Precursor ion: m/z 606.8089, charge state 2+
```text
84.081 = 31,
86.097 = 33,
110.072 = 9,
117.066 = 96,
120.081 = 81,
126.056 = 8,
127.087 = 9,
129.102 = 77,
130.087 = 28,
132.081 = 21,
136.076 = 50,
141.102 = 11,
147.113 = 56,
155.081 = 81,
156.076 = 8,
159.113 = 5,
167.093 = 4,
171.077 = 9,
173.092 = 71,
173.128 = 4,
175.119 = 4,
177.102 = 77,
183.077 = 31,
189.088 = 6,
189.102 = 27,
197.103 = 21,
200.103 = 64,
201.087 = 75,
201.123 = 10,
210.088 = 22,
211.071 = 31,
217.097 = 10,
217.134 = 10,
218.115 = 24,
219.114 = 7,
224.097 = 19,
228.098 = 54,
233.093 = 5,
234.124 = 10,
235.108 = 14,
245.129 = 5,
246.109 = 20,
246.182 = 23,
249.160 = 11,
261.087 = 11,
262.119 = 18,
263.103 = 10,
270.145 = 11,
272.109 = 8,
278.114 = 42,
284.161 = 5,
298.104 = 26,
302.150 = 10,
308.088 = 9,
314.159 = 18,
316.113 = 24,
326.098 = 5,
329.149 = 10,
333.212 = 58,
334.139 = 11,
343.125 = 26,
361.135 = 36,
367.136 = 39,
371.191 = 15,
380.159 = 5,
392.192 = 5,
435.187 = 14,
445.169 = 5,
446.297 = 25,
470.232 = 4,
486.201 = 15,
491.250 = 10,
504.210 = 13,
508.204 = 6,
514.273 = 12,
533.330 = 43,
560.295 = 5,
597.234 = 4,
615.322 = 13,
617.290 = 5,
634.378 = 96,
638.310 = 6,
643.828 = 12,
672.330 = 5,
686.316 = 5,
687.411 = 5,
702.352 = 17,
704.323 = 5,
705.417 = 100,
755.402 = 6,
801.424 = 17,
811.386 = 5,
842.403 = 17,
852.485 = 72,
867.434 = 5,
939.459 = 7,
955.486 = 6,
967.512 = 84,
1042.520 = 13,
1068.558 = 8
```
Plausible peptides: {"[Carbamidomethyl]-STDFATSLSVK": "90%"}
Mods: carbamidomethylation on the N-terminus; Formula: C52H85N13O20; Error: -0.1 ppm; Order not fixed by the main ion series: none
Peaks accounted for: 147.113 y1, 246.182 y2, 333.212 y3, 446.297 y4, 533.330 y5, 634.378 y6, 705.417 y7, 852.485 y8, 967.512 y9, 1068.558 y10, 246.109 b2, 361.135 b3, 508.204 b4, 129.102 y1-H2O, 130.087 y1-NH3, 687.411 y7-H2O, 228.098 b2-H2O, 343.125 b3-H2O, 117.066 a1, 218.115 a2, 155.081 AT-H2O internal, 171.077 TS-H2O internal, 173.092 AT internal, 173.128 SL-CO internal, 189.088 TS internal, 201.123 SL internal, 219.114 FA internal, 235.108 DF-CO internal, 263.103 DF internal, 334.139 DFA internal, 435.187 TDFA internal, 84.081 Imm-K-NH3, 86.097 Imm-L/I, 120.081 Imm-F

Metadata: Organism: Mus musculus. Sample conditions: strain: C57BL/6; material: knee joint cartilage; health: osteoarthritis (anterior cruciate ligament transection). The digesting enzyme was trypsin. The instrument used was Q Exactive HF.